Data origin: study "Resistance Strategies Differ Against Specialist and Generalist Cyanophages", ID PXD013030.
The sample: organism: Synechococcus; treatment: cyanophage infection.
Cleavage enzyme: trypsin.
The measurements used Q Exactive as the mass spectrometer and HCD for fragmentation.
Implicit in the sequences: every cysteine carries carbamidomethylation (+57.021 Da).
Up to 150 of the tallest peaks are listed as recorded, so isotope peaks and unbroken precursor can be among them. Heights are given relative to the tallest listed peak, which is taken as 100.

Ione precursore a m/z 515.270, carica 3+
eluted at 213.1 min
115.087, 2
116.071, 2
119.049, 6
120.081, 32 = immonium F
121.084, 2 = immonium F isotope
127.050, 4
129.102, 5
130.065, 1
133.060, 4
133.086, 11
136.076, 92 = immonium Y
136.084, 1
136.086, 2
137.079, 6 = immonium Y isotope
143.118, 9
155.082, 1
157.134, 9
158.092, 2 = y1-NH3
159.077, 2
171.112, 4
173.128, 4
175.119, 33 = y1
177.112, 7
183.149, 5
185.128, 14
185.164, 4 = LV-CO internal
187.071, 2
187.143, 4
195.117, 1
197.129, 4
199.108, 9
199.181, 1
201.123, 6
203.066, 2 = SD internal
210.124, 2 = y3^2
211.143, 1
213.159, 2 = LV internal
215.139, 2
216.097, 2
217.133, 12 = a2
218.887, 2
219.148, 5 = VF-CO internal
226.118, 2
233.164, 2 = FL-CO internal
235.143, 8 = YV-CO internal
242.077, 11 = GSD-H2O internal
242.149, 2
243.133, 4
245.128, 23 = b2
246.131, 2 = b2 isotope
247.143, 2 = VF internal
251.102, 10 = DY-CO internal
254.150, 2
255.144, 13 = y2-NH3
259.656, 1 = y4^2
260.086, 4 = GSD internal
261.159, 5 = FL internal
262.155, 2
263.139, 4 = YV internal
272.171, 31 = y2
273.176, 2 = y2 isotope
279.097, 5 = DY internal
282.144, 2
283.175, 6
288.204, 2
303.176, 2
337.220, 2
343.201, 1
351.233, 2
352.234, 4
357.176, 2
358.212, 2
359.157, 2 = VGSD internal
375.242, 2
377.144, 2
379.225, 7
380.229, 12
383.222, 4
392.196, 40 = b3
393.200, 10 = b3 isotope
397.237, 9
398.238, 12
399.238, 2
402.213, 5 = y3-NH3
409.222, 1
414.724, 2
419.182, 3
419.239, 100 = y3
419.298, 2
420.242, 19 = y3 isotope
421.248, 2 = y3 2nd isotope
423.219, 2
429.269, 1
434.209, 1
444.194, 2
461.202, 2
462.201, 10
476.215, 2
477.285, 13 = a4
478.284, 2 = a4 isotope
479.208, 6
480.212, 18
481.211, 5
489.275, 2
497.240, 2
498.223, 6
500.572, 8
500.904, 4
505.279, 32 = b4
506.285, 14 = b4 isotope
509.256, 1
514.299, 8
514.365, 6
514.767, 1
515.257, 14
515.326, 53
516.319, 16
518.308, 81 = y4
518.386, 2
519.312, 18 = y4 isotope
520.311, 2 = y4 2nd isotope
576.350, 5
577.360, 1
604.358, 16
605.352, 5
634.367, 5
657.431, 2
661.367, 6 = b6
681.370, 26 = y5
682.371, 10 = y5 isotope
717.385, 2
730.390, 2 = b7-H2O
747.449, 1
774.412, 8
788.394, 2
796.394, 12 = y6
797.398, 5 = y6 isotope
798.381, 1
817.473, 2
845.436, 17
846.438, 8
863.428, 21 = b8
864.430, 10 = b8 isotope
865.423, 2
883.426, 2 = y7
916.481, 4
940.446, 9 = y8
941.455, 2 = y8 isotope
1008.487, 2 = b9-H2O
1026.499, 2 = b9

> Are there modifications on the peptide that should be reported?
None.

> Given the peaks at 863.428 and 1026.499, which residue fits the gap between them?
The step is 163.071; tyrosine (Y) has residue mass 163.063 and matches it.

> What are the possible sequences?
PFFLVGSDYVFPR [99%]

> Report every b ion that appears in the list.
b2, b3, b4, b6, b8 and b9.

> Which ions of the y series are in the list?
y1, y2, y3, y4, y5, y6, y7 and y8.

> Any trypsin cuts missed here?
No, none.

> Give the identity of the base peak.
The ion y3 gives the peak at m/z 419.239; it corresponds to the last 3 residues (FPR), charge 1+.